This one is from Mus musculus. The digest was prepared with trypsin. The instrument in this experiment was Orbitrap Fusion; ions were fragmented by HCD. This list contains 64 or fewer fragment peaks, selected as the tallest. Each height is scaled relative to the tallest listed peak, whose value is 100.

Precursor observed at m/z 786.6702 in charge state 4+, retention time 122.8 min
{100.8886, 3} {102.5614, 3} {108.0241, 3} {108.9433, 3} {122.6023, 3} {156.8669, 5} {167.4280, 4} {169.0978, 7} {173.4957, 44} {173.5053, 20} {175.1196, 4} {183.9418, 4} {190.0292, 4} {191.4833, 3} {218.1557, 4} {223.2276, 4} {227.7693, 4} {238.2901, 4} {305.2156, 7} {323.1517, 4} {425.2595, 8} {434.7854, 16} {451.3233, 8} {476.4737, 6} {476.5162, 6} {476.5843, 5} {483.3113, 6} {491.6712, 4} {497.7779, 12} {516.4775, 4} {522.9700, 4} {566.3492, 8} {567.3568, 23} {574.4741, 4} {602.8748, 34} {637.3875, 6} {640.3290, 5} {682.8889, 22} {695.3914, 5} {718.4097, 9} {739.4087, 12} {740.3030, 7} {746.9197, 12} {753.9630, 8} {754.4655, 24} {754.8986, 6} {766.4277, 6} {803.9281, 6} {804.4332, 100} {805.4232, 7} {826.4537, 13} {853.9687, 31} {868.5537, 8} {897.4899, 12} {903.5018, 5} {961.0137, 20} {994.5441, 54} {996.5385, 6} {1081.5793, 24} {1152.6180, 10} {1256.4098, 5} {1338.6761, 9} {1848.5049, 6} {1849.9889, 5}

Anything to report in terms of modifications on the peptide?
Yes. Reportable: a TMTpro tag on the N-terminus, a TMTpro tag on K2 and carbamidomethylation on C7.

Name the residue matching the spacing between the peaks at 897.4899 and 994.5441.
Observed difference: 97.0542. Matching residue: proline (P). Residue mass: 97.0528.

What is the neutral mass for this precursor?
The value is 3142.652 Da, the product of (m/z − 1.00728) and 4.

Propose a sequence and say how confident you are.
[TMTpro]-MK[TMTpro]PPAAC[Carbamidomethyl]AGDVVDAASPASTVNHLR
Assignment confidence: 99%

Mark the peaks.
[(804.4332, "b10²⁺"), (994.5441, "y9"), (602.8748, "b6²⁺"), (853.9687, "b11²⁺"), (1081.5793, "y10"), (567.3568, "b5²⁺"), (682.8889, "b7²⁺"), (961.0137, "b13²⁺"), (434.7854, "b2²⁺"), (826.4537, "y7"), (746.9197, "b9²⁺"), (897.4899, "y8"), (497.7779, "y9²⁺"), (1152.6180, "y11"), (718.4097, "b8²⁺"), (1338.6761, "y13"), (868.5537, "b2"), (425.2595, "y3"), (305.2156, "tag ion"), (169.0978, "int. PA"), (996.5385, "b14²⁺"), (483.3113, "b3²⁺"), (903.5018, "b12²⁺"), (175.1196, "y1")]

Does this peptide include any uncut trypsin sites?
None present.

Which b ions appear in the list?
b2, b3, b5, b6, b7, b8, b9, b10, b11, b12, b13 and b14.

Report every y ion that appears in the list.
y1, y3, y7, y8, y9, y10, y11 and y13.